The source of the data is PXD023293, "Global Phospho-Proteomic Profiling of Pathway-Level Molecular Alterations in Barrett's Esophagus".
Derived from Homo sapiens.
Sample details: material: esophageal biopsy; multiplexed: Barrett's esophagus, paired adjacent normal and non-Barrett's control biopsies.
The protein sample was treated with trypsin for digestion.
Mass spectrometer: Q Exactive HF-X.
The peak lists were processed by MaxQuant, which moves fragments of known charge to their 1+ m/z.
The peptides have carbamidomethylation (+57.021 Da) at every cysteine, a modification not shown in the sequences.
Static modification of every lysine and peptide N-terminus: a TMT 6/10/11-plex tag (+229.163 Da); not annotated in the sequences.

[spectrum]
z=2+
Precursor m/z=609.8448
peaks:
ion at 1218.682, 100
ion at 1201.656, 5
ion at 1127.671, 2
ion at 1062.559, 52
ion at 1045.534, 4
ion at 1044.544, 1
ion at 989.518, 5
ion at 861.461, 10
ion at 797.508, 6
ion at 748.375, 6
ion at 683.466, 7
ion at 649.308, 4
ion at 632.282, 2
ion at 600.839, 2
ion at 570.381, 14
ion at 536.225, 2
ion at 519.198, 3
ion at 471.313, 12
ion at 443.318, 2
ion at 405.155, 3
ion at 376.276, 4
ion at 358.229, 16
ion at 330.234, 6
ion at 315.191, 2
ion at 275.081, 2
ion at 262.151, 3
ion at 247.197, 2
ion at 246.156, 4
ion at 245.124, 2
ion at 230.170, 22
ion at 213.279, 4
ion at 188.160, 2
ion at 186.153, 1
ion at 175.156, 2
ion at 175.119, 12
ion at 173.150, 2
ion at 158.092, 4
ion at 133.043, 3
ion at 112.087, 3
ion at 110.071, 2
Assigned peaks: 1218.68 = parent | 230.17 = intact tag | 358.23 = b1 | 570.38 = b3 | 175.12 = y1 | 471.31 = b2 | 861.46 = y7 | 683.47 = b4 | 330.23 = a1 | 797.51 = b5 | 748.38 = y6 | 158.09 = y1-NH3 | 649.31 = y5 | 133.04 = immonium C(cam) | 405.16 = y3-NH3 | 519.20 = y4-NH3 | 112.09 = immonium R-NH3 | 262.15 = y2 | 443.32 = a2 | 245.12 = y2-NH3 | 536.23 = y4 | 600.84 = parent-H2O^2 | 632.28 = y5-NH3
Peptide: QIVLNCSR
Est. probability: 99%
Molecular formula: C48[13C]4H92N15[15N]O15S
Share of listed intensity explained: 71%
Cleavages seen: 7 of 7
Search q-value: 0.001
From protein: Protein HID1 (HID1, Q8IV36)
Position in protein: 92-99
Organism: Homo sapiens
Observed mass: 1217.675 Da